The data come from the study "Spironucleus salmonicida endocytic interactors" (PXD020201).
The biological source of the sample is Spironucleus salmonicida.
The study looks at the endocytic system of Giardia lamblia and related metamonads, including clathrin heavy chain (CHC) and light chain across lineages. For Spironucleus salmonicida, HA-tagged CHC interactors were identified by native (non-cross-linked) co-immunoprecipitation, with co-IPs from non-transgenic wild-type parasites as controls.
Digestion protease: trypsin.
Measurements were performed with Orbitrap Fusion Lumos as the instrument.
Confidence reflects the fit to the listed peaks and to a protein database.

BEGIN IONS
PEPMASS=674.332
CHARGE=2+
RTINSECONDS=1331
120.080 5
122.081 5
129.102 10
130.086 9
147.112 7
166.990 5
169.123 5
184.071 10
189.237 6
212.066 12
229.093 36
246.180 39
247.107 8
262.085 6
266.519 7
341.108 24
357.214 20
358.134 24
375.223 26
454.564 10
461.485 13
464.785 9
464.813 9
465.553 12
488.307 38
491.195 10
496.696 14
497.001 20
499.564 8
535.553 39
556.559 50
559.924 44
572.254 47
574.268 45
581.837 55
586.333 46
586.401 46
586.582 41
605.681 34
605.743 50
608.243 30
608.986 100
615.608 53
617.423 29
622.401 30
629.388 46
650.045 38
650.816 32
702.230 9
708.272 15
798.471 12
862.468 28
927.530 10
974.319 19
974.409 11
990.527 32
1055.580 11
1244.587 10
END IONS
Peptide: NNEQNM[+15.9949]LLEVK
Chance of being right: 99%
Modifications: oxidation on M6; Formula: C55H94N16O21S; Explained intensity: 22%; Measured neutral mass: 1346.649 Da; Order not shown by the fragments: N5-L7
Fragment annotation: y(1) 147.112, y(2) 246.180, y(3) 375.223, y(4) 488.307, y(7) 862.468, y(8) 990.527, b(2) 229.093, b(3) 358.134, y(1)-H2O 129.102, y(1)-NH3 130.086, y(3)-H2O 357.214, y(7)-CH4SO 798.471, b(2)-NH3 212.066, b(3)-NH3 341.108